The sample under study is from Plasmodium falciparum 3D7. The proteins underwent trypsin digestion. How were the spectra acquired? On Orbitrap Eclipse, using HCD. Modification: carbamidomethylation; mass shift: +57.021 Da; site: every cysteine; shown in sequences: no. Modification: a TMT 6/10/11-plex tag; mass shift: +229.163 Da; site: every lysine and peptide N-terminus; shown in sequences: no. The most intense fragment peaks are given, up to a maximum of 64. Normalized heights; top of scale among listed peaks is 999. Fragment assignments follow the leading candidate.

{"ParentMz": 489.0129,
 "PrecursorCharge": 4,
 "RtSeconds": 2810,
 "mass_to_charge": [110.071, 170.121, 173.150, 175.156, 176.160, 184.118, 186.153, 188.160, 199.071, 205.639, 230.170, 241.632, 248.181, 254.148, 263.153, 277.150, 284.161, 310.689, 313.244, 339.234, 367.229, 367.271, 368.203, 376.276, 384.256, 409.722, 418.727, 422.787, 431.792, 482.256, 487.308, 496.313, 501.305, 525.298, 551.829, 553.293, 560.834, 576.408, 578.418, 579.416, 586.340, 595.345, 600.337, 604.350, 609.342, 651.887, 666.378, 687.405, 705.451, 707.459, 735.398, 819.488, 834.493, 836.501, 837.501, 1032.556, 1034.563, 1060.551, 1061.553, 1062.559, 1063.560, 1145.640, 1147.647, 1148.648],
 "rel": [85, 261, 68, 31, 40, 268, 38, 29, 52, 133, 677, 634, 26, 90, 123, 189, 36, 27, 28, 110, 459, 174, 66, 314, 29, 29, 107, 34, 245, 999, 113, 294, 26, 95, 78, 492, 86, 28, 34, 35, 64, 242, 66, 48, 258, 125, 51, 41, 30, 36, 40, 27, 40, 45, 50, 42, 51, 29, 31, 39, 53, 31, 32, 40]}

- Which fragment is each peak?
  110.07 is H immonium, 184.12 is b1++, 230.17 is tag ion, 241.63 is b2++, 277.15 is b3++, 339.23 is a1, 367.23 is b1, 367.27 is y2++, 368.20 is b5-H3PO4++, 376.28 is y1, 422.79 is y3-H2O++, 431.79 is y3++, 482.26 is b2, 487.31 is y4-H2O++, 496.31 is y4++, 525.30 is a3, 551.83 is y5-H2O++, 553.29 is b3, 560.83 is y5++, 595.35 is y6-H3PO4++, 651.89 is y7-H3PO4++, 666.38 is b4, 687.41 is y8-H3PO4++, 735.40 is b5-H3PO4

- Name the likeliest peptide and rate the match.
  HDALS[Phospho]EEEKK
ID confidence: 99%
Lower-ranked matches: nothing close

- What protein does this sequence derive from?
  Ribosome assembly protein RRB1, putative (PF3D7_0816000, Q8IAZ7), residues 36 to 45.